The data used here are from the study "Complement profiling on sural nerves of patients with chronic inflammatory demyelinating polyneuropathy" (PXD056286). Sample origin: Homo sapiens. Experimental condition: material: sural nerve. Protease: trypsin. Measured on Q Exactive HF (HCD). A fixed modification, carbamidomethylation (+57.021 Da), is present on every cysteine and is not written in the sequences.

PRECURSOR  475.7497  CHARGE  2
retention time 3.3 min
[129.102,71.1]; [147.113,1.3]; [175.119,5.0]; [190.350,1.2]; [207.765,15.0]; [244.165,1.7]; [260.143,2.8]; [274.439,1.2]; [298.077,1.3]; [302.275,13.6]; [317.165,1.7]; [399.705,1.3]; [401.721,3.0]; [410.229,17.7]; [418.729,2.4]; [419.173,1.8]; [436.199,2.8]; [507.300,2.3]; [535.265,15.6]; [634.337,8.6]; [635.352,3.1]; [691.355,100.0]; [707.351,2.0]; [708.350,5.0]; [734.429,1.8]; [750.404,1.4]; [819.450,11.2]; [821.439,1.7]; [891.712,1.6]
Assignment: MKGVVCTR, probability 0.99
Modifications: only the fixed ones
Elemental formula: C38H71N13O11S2
Calculated monoisotopic mass: 949.4837 Da
Precursor mass error: +1.2 ppm
Measured neutral mass: 949.485 Da
Ions assigned:
y1	175.119
b2	260.143
b3	317.165
y7(2+)	410.229
y3-NH3	419.173
y3	436.199
y4	535.265
y5	634.337
y6	691.355
y7	819.450